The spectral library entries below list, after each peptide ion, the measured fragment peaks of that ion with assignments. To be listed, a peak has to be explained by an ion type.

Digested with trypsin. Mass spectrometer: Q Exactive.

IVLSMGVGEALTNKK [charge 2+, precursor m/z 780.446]
129.102 14 y1-H2O
130.086 2 y1-NH3
147.113 7 y1
173.129 2 LS-CO internal
185.165 51 a2
201.123 9 LS internal
213.160 61 b2
243.146 3 NK internal
275.209 5 y2
276.102 2 SMG internal
282.181 4 VLS-H2O internal
300.192 3 VLS internal
326.245 6 b3
344.195 5 TNK internal
375.171 5 SMGV internal
389.186 4 LSMG internal
389.251 8 y3
395.265 11 b4-H2O
413.277 7 b4
490.299 18 y4
603.381 13 y5
674.424 17 y6
803.465 8 y7
842.473 2 y8-H2O
843.462 3 y8-NH3
860.485 84 y8
959.557 22 y9
999.549 5 y10-NH3
1016.574 100 y10
1147.616 45 y11
1217.628 4 y12-NH3
1234.647 92 y12
1330.711 5 y13-NH3
1347.728 76 y13
Estimated confidence: near certain

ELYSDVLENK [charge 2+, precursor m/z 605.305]
84.044 4 immonium E-H2O
84.081 6 immonium K-NH3
86.097 25 immonium L/I
102.055 6 a1
129.103 15 y1-H2O
130.087 2 y1-NH3
136.076 100 immonium Y
147.113 6 y1
187.108 2 DV-CO internal
213.160 3 VL internal
215.103 3 DV internal
215.139 68 a2
223.108 7 YS-CO internal
233.093 2 YS-H2O internal
243.134 19 b2
244.128 5 y2-NH3
251.103 5 YS internal
261.156 29 y2
302.134 12 SDV internal
328.188 2 DVL internal
348.119 6 YSD-H2O internal
357.178 2 LEN internal
366.130 12 YSD internal
372.188 18 y3-H2O
373.173 2 y3-NH3
388.187 8 b3-H2O
390.199 15 y3
415.219 5 SDVL internal
457.231 2 DVLE internal
465.198 4 YSDV internal
475.222 2 b4-H2O
503.283 26 y4
590.248 4 b5-H2O
602.351 19 y5
717.377 19 y6
786.401 3 y7-H2O
804.411 46 y7
967.475 24 y8
Estimated confidence: near certain

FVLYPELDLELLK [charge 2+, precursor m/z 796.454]
120.079 25 immonium F
129.102 3 y1-H2O
130.087 2 y1-NH3
136.076 14 immonium Y
147.113 6 y1
199.108 4 PE-CO internal
213.160 3 VL internal
219.149 45 a2
227.103 11 PE internal
229.119 3 LD internal
243.134 4 EL internal
247.144 72 b2
260.197 4 y2
340.187 7 PEL internal
356.218 3 LEL internal
358.161 7 ELD internal
360.228 18 b3
373.281 4 y3
455.214 21 PELD internal
471.246 7 ELDL internal
502.324 4 y4
568.298 8 PELDL internal
615.407 10 y5
697.342 20 PELDLE internal
843.520 11 y7
972.565 7 y8
1069.613 100 y9
1232.673 14 y10
1345.769 2 y11
Estimated confidence: near certain

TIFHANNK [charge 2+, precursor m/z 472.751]
74.061 6 a1
84.081 14 immonium K-NH3
86.097 17 immonium L/I
110.072 13 immonium H
120.081 12 immonium F
129.103 18 y1-H2O
130.086 6 y1-NH3
147.113 7 y1
181.108 1 HA-CO internal
186.087 2 AN internal
187.144 100 a2
209.103 5 HA internal
215.139 14 b2
244.129 3 y2-NH3
257.140 6 FH-CO internal
261.156 5 y2
285.135 21 FH internal
323.148 1 HAN internal
356.172 10 FHA internal
358.172 2 y3-NH3
375.199 11 y3
398.220 1 IFH internal
429.210 2 y4-NH3
437.189 1 HANN internal
446.237 31 y4
470.215 4 FHAN internal
566.269 3 y5-NH3
570.305 3 b5
583.296 40 y5
713.338 4 y6-NH3
730.364 49 y6
Estimated confidence: near certain

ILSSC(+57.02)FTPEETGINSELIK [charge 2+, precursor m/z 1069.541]
147.113 2 y1
199.180 7 a2
227.103 2 PE internal
227.176 7 b2
248.070 4 SC(+57.02) internal
260.197 2 y2
280.112 2 C(+57.02)F-CO internal
296.197 2 b3-H2O
308.106 2 C(+57.02)F internal
314.208 2 b3
317.092 4 SSC(+57.02)-H2O internal
335.102 2 SSC(+57.02) internal
356.145 4 PEE internal
373.280 2 y3
395.140 2 SC(+57.02)F internal
409.154 3 C(+57.02)FT internal
457.194 2 TPEE internal
482.172 1 SSC(+57.02)F internal
514.216 2 PEETG internal
589.357 4 y5
627.298 4 PEETGI internal
703.399 10 y6
791.377 2 b7-H2O
873.505 9 y8
974.552 12 y9
1103.595 9 y10
1232.636 2 y11
1311.687 3 y12-H2O
1312.669 6 y12-NH3
1329.691 100 y12
1412.728 2 y13-H2O
1413.709 3 y13-NH3
1430.738 24 y13
1559.783 1 y14-H2O
1577.808 10 y14
1911.897 3 y17
Estimated confidence: near certain

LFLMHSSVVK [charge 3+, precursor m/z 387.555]
84.082 23 immonium K-NH3
86.097 100 immonium L/I
110.072 20 immonium H
120.081 58 immonium F
129.102 21 y1-H2O
130.086 18 y1-NH3
147.113 23 y1
225.098 5 HS internal
233.165 35 a2
246.181 7 y2
256.129 3 SSV-H2O internal
261.160 9 b2
269.107 8 MH internal
274.140 4 SSV internal
312.130 2 HSS internal
356.139 2 MHS internal
365.190 2 b6^2
382.191 4 LMH internal
411.199 7 HSSV internal
432.282 4 y4
519.315 15 y5
529.256 2 FLMH internal
638.364 8 y6-H2O
656.373 39 y6
787.414 24 y7
900.495 5 y8
Estimated confidence: near certain